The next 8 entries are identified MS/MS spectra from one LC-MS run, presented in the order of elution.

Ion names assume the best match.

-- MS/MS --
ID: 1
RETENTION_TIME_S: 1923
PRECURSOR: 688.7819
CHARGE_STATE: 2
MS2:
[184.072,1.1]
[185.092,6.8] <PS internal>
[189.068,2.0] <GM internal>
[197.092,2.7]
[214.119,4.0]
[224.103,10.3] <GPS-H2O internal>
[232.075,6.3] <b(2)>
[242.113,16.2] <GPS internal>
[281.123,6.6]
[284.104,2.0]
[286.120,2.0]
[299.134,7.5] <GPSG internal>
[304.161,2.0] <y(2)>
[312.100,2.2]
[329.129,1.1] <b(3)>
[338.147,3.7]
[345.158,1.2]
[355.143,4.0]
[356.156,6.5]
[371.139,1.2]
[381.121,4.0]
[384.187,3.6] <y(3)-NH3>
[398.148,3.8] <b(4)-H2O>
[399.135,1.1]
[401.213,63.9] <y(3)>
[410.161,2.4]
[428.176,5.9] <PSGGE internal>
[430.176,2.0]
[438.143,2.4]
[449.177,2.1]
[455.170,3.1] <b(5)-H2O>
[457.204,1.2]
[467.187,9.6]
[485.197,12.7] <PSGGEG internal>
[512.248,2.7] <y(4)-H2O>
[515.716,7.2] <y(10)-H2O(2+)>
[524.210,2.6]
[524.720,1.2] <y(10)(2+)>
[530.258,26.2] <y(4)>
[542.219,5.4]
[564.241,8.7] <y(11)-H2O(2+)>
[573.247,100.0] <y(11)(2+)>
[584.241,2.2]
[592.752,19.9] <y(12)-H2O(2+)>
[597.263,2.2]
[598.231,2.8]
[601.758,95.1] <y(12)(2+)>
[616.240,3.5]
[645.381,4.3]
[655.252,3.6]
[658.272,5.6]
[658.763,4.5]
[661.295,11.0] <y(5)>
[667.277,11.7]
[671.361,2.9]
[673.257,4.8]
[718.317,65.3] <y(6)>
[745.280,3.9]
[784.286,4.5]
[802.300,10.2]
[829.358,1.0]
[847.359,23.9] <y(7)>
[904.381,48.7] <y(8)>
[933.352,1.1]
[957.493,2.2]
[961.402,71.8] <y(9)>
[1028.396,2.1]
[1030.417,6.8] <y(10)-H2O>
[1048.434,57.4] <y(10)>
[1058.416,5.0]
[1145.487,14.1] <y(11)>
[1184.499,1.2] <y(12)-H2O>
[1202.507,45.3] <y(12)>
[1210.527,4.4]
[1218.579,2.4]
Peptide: (+43.01)-MGPSGGEGMEPER, 0.99

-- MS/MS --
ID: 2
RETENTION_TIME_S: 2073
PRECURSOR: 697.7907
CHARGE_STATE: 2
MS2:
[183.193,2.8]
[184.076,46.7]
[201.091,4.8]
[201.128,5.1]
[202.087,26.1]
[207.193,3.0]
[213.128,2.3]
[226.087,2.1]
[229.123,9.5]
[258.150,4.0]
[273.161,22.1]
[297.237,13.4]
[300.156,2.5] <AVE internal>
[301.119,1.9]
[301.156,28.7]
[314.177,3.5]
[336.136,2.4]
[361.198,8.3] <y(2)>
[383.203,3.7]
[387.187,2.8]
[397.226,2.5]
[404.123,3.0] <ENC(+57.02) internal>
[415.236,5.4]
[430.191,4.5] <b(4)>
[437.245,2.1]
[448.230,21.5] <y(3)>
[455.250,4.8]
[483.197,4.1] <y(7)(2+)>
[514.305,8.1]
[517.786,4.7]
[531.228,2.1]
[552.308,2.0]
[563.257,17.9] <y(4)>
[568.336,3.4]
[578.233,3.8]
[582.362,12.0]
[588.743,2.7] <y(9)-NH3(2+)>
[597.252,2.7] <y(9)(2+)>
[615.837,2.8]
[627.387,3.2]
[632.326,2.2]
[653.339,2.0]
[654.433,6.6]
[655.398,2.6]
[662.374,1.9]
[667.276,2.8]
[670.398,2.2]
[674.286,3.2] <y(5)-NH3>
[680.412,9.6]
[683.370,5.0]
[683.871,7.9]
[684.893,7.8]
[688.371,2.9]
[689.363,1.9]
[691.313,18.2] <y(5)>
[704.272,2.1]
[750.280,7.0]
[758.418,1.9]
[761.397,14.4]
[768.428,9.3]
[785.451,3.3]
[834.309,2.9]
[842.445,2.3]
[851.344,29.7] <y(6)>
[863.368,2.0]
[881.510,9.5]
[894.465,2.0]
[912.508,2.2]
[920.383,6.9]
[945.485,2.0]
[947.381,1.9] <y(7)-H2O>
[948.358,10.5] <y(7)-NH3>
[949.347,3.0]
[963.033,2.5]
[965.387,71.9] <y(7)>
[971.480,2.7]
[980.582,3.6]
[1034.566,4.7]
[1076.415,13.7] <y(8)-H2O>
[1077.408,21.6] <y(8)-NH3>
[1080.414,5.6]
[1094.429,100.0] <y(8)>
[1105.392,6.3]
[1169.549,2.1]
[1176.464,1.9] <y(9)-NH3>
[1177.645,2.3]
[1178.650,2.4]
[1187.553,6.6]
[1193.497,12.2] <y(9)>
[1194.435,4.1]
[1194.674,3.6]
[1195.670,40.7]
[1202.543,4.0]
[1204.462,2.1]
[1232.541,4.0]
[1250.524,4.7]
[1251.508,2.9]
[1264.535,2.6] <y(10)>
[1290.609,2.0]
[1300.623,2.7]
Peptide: (+43.01)-SAVENC(+57.02)QDSWR, 0.99

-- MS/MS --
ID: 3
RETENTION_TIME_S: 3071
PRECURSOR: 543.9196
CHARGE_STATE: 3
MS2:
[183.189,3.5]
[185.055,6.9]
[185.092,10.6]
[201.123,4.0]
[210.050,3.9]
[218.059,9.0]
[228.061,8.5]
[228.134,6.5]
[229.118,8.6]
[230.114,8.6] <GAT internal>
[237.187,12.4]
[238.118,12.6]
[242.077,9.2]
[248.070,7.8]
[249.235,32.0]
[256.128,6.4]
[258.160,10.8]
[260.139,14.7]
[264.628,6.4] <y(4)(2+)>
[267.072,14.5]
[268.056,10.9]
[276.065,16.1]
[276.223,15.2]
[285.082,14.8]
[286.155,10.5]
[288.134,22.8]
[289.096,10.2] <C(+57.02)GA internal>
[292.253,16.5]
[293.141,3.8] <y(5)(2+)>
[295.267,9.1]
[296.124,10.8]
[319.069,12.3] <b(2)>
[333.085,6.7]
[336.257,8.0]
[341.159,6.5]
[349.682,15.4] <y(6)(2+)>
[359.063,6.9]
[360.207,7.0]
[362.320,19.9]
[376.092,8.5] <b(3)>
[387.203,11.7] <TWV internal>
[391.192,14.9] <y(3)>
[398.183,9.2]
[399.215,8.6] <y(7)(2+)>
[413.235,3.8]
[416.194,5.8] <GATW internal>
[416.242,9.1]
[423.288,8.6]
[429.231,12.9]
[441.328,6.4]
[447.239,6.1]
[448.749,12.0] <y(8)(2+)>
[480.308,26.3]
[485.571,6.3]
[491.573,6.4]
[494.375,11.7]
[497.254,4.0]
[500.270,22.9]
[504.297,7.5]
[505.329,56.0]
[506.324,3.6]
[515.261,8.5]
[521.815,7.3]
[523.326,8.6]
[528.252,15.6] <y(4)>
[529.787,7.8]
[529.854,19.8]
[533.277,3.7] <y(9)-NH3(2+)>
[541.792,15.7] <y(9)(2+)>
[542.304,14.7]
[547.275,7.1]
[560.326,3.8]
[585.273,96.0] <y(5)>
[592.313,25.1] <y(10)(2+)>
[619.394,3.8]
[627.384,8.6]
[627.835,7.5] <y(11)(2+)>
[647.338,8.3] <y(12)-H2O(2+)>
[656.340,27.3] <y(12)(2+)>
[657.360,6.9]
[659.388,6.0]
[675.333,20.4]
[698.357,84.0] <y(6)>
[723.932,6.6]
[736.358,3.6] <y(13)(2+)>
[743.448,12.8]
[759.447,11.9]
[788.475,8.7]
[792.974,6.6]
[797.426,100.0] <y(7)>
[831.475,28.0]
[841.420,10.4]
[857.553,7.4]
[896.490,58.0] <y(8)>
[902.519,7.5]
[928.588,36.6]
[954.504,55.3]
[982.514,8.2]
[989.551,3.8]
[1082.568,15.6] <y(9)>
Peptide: (+43.01)-DC(+57.02)GATWVVLGHSER, 0.99

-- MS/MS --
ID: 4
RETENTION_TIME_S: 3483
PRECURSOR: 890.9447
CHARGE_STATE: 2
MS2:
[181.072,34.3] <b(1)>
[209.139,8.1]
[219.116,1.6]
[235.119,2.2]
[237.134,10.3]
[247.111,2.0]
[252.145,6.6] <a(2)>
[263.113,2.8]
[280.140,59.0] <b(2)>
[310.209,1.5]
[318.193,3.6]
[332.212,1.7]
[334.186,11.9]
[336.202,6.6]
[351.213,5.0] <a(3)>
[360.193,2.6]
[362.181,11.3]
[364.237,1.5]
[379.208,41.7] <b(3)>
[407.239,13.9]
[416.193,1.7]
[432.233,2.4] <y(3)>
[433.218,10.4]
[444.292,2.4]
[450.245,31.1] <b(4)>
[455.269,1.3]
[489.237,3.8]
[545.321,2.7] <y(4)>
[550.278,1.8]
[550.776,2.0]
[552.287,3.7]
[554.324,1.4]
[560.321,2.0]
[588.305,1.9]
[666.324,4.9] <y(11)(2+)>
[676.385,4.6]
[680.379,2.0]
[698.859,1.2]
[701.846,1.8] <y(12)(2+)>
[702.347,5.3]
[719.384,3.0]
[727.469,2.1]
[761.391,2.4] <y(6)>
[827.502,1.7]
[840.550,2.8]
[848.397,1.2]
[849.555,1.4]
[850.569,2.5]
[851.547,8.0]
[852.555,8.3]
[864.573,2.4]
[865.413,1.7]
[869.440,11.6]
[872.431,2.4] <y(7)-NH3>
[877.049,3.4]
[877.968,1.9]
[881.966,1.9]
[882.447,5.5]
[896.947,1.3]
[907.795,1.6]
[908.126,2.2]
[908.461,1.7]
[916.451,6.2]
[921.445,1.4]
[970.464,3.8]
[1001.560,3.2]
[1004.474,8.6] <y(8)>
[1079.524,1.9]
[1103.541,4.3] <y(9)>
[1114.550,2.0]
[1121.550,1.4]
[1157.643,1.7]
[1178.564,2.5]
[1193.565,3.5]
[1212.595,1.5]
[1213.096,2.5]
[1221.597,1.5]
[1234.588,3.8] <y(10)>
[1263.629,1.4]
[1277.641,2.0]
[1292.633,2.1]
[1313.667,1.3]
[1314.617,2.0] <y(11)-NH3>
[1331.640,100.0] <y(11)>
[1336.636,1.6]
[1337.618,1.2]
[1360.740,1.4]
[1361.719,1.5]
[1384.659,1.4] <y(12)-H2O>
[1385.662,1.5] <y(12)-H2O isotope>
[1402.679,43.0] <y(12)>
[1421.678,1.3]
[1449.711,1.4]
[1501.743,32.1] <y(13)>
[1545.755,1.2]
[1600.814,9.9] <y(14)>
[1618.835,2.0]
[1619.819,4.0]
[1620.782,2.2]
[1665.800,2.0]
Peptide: (+43.01)-HVVAPMVDQSELAWR, 0.99

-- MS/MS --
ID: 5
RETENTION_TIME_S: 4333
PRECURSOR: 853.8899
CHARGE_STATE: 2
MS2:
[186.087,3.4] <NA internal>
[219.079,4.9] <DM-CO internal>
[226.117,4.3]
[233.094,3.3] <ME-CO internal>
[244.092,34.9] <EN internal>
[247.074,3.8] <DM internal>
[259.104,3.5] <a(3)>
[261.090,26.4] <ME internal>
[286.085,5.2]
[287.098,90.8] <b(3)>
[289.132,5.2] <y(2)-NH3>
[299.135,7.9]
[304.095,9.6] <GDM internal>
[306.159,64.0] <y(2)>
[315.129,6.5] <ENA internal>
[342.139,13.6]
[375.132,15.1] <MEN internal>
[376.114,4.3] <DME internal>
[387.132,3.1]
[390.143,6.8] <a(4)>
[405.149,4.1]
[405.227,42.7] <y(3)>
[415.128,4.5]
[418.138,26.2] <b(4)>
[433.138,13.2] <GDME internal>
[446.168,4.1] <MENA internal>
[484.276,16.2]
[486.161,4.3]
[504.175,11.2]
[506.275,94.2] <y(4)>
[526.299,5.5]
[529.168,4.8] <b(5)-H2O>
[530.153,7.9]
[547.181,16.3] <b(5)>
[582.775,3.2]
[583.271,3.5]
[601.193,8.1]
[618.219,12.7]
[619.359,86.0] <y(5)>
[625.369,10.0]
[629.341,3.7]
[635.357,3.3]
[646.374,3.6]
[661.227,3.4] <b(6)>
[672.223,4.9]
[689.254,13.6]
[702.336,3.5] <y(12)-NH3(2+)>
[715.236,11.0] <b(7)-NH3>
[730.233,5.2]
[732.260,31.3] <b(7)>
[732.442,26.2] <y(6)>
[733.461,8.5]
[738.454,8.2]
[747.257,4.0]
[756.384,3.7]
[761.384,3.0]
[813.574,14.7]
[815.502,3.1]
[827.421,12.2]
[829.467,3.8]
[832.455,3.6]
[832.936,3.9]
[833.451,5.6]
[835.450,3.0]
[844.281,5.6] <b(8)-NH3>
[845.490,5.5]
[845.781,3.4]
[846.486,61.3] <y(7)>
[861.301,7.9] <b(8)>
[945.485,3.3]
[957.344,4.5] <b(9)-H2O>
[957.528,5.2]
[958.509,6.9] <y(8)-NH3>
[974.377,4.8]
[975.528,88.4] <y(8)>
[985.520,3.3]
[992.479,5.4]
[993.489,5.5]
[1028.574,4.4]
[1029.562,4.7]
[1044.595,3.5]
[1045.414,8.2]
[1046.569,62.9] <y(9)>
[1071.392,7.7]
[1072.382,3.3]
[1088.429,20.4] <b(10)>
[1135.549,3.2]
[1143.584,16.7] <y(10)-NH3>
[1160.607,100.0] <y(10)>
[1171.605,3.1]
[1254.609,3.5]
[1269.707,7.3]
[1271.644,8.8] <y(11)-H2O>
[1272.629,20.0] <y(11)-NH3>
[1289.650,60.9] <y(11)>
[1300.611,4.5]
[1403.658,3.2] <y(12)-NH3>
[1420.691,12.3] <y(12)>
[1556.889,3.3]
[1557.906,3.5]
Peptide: (+43.01)-AGDMENAENILTVMR, 0.99

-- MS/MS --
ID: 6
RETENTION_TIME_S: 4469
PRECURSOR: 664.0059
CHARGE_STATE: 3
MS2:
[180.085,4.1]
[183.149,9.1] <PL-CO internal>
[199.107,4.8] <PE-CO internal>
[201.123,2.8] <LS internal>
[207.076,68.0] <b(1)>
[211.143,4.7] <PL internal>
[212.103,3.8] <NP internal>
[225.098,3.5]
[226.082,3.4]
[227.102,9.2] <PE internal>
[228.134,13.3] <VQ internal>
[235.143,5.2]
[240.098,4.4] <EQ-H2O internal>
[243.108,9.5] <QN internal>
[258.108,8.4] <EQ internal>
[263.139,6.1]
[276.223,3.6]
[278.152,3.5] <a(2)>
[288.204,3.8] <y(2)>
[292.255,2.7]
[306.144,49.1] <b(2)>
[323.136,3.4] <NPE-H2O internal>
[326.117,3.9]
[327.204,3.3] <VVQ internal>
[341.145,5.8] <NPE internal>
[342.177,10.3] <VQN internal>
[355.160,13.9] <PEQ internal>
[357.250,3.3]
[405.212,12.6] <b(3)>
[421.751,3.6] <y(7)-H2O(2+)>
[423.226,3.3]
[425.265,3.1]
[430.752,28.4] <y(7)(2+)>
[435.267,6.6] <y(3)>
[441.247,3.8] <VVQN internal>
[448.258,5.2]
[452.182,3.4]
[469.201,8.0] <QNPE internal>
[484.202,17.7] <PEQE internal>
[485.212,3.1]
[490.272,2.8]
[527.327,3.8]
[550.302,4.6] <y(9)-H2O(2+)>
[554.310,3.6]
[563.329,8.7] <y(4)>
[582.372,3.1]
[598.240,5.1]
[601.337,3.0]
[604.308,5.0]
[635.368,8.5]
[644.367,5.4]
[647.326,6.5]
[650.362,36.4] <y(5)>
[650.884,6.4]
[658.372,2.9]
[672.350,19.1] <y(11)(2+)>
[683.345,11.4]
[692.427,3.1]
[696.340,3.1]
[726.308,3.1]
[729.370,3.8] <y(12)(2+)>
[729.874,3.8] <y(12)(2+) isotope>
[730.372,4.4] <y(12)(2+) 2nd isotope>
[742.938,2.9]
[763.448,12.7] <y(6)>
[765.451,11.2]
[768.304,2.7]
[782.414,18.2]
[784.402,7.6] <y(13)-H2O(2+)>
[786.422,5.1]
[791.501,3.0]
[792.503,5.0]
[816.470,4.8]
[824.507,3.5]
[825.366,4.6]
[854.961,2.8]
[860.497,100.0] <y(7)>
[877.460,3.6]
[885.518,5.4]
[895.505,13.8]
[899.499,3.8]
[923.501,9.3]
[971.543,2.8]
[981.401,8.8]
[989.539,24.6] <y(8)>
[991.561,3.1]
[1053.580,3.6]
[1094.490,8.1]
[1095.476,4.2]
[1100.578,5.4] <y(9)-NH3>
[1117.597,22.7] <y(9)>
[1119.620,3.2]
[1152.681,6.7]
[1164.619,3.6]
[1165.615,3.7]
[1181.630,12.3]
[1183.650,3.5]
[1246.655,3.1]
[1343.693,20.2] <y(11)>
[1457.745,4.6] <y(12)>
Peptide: (+43.01)-YVVQNPEQEPLSQFLR, 0.99

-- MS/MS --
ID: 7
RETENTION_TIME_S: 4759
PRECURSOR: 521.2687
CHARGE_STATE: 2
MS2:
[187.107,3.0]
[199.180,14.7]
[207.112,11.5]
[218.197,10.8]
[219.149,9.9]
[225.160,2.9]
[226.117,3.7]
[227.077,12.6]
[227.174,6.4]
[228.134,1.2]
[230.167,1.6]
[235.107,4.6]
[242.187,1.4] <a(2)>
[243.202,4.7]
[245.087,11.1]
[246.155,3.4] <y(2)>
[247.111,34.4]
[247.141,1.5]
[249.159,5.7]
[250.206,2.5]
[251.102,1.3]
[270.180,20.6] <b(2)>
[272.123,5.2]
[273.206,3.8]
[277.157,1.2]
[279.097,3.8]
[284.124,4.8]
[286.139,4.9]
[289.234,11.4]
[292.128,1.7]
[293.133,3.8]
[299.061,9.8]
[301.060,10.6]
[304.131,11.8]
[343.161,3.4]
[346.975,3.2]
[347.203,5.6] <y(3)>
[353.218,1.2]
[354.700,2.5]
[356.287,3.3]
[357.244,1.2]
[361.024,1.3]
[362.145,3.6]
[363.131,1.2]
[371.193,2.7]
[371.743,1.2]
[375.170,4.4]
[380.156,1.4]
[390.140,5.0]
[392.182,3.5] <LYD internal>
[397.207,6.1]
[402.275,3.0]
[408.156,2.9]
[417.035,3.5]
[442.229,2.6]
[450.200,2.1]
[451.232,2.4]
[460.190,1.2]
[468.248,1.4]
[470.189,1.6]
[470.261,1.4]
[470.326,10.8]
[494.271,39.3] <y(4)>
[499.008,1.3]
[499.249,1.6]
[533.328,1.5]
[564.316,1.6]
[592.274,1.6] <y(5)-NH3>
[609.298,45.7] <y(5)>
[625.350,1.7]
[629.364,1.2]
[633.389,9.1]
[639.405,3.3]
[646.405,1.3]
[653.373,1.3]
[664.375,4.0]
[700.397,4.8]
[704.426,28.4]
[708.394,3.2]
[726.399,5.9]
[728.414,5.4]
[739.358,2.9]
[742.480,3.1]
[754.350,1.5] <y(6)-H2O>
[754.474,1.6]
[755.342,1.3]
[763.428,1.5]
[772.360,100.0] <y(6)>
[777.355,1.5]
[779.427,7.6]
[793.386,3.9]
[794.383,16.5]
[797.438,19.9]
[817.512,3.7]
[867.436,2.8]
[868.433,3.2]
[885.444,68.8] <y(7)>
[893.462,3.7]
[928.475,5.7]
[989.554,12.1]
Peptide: (+43.01)-ILYDFTAR, 0.99

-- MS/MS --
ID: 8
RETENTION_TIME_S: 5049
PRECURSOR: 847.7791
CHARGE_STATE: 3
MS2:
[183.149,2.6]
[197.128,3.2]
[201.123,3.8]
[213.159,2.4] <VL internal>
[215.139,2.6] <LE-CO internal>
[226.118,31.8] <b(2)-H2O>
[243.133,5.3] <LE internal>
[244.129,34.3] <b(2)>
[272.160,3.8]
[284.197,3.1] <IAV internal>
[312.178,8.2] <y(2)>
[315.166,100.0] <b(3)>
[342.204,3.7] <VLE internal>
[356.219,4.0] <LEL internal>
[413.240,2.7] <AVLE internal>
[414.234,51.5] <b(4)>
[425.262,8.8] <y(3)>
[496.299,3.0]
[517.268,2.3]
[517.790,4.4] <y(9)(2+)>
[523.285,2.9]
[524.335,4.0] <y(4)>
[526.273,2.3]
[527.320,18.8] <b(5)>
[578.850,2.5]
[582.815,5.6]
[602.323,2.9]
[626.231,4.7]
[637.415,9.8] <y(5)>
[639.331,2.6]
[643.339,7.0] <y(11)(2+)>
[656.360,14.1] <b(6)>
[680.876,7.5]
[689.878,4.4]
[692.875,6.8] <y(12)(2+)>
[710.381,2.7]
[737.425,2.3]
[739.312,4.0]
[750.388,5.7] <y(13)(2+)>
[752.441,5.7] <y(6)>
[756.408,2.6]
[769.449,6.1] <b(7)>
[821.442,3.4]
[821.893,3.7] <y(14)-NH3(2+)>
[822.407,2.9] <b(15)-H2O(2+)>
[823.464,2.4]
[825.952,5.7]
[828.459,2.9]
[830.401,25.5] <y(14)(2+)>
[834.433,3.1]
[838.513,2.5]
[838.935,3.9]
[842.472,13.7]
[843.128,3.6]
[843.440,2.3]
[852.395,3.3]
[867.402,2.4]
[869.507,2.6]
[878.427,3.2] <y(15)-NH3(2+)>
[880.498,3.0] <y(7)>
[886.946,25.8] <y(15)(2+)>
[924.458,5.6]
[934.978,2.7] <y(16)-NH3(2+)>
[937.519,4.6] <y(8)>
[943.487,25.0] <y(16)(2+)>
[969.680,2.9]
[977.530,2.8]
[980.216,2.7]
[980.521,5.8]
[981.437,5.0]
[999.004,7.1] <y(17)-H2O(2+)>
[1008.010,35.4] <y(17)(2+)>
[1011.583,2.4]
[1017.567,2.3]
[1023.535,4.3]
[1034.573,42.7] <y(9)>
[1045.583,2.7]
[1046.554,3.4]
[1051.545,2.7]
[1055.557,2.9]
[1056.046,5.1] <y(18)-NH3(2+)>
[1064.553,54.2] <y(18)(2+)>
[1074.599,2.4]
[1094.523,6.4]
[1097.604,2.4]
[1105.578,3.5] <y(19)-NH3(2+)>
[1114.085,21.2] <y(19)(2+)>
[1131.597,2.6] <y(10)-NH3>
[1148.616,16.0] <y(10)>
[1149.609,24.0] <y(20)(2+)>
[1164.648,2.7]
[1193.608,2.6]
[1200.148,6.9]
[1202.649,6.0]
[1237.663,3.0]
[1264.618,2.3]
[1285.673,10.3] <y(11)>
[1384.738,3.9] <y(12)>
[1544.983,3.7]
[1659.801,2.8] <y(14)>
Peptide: (+43.01)-SIAVLELIC(+57.02)DVHNPGQDLVIHR, 0.99

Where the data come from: The sample material stems from Homo sapiens. Protein cleavage by trypsin. Fragmentation: HCD.